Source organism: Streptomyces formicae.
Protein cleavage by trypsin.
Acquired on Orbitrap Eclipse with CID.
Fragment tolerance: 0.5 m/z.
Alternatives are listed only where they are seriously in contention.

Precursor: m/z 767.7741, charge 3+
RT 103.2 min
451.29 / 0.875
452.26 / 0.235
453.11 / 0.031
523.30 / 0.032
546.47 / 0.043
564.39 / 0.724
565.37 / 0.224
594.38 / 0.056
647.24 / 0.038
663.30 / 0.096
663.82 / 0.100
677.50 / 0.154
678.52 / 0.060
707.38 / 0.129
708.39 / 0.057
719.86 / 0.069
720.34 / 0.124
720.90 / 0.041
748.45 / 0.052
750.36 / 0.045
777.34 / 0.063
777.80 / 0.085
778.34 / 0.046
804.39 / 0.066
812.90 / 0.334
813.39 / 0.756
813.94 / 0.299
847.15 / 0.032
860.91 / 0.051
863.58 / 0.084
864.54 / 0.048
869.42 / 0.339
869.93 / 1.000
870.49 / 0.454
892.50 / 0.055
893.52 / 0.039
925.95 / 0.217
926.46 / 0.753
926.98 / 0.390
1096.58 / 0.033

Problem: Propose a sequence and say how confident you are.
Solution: (+304.21)-FAAIGQGFDGGLDALLK(+304.21), almost certain

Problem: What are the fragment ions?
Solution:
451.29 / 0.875 y1
452.26 / 0.235 ?
453.11 / 0.031 ?
523.30 / 0.032 b2
546.47 / 0.043 ?
564.39 / 0.724 y2
565.37 / 0.224 y2 isotope
594.38 / 0.056 b3
647.24 / 0.038 ?
663.30 / 0.096 ?
663.82 / 0.100 b11^2
677.50 / 0.154 y3
678.52 / 0.060 y3 isotope
707.38 / 0.129 b4
708.39 / 0.057 b4 isotope
719.86 / 0.069 ?
720.34 / 0.124 b12^2
720.90 / 0.041 ?
748.45 / 0.052 y4
750.36 / 0.045 ?
777.34 / 0.063 ?
777.80 / 0.085 b13^2
778.34 / 0.046 ?
804.39 / 0.066 ?
812.90 / 0.334 ?
813.39 / 0.756 b14^2
813.94 / 0.299 ?
847.15 / 0.032 ?
860.91 / 0.051 ?
863.58 / 0.084 y5
864.54 / 0.048 ?
869.42 / 0.339 ?
869.93 / 1.000 b15^2
870.49 / 0.454 ?
892.50 / 0.055 b6
893.52 / 0.039 b6 isotope
925.95 / 0.217 ?
926.46 / 0.753 b16^2
926.98 / 0.390 ?
1096.58 / 0.033 b8

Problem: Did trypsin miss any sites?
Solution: There are none.

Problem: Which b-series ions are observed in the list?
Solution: b2, b3, b4, b6, b8, b11, b12, b13, b14, b15 and b16.

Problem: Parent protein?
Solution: DUF124 domain-containing protein (KY5_5316, A0A291QFS8), residues 152 to 168.

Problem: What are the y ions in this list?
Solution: y1, y2, y3, y4 and y5.